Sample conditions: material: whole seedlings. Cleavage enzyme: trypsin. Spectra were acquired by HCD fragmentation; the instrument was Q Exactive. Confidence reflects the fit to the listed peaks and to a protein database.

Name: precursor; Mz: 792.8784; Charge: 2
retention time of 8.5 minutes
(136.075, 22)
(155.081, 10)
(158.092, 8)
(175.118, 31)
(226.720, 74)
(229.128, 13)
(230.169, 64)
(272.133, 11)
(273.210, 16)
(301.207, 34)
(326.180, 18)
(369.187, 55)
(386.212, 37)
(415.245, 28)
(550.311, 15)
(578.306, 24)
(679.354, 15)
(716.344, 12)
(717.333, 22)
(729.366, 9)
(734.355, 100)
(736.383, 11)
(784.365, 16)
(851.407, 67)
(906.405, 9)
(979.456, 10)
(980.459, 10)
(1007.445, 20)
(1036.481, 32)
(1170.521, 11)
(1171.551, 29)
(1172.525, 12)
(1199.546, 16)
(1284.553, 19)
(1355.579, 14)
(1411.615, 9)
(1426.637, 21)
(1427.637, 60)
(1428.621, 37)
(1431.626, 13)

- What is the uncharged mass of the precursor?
  Neutral mass = 2 × (m/z − 1.00728) = 1583.742 Da.

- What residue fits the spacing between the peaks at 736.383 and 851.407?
  It works out to 115.024, which fits aspartate (D) (residue mass 115.027).

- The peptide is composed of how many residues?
  It contains 13 residues.

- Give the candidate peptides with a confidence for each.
  #1 [TMT6plex]-ANYTGDQGYPGGR, 99%

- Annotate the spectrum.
  y7 734.355
b6 851.407
whole tag 230.169
y4-NH3 369.187
y4 386.212
b1 301.207
b8 1036.481
y1 175.118
a9 1171.551
b2 415.245
b3 578.306
y7-NH3 717.333
imm Y 136.075
y10 1007.445
y12 1284.553
b9 1199.546
p-NH3^2+ 784.365
a1 273.210
b4 679.354
a3 550.311
b5 736.383
y3-NH3 272.133
y11 1170.521
b7 isotope 980.459
b7 979.456
int PG 155.081
y9 906.405
y1-NH3 158.092

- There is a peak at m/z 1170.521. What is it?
  That's y11 at m/z 1170.521, in other words the last 11 residues (YTGDQGYPGGR), charge 1+.

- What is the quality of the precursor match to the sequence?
  From the calculated m/z, 792.8838, an error of -6.9 ppm follows.

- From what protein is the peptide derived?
  Chlorophyll a-b binding protein, chloroplastic (AN1_LOCUS1714, A0A654EA44), residues 186 to 198; it is shared, with other genes numbering 3.